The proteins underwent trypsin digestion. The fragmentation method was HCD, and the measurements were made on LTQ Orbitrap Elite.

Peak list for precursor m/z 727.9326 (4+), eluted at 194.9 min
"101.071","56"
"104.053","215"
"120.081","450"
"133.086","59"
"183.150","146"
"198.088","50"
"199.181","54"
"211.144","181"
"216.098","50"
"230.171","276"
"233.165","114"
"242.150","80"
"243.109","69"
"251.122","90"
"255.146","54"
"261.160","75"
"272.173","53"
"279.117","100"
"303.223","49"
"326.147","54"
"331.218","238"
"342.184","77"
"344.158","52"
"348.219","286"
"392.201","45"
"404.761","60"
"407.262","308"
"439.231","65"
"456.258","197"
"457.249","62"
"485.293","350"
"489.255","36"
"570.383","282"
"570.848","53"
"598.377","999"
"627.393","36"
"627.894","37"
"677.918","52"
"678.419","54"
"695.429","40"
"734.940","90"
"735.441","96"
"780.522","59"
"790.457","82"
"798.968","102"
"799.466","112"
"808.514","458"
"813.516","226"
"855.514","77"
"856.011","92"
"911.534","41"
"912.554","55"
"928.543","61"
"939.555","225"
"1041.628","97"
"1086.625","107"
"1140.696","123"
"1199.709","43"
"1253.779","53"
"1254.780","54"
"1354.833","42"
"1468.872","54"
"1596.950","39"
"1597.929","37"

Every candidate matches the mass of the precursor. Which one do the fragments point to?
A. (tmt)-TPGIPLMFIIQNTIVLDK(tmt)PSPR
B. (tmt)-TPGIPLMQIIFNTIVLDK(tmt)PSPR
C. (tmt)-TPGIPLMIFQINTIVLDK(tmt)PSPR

Option A. How many b and y ions match? 24 for A, 20 for B and 22 for C.

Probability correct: 99%
Labelled peaks:
ion	m/z
imm. Q	101.07
imm. M	104.05
imm. F	120.08
internal IP-CO	183.15
internal NT-H2O	198.09
internal IP	211.14
internal NT	216.10
intact tag	230.17
internal FI-CO	233.17
internal IQ	242.15
internal QN	243.11
internal MF-CO	251.12
y2-NH3	255.15
internal FI	261.16
y2	272.17
internal MF	279.12
a1	303.22
internal QNT-H2O	326.15
b1	331.22
internal PLM	342.18
internal QNT	344.16
internal LMF	392.20
y5(2+)	407.26
y4-NH3	439.23
y4	456.26
b3	485.29
internal PLMF	489.26
a4	570.38
y8(2+)	570.85
b4	598.38
y9(2+)	627.39
y9(2+) iso1	627.89
y10(2+)	677.92
y10(2+) iso1	678.42
b5	695.43
y11(2+)	734.94
y11(2+) iso1	735.44
a6	780.52
y12-NH3(2+)	790.46
y12(2+)	798.97
y12(2+) iso1	799.47
b6	808.51
y5	813.52
y13(2+)	855.51
y13(2+) iso1	856.01
y6	928.54
b7	939.56
y7	1041.63
b8	1086.63
y8	1140.70
b9	1199.71
y9	1253.78
y9 iso1	1254.78
y10	1354.83
y11	1468.87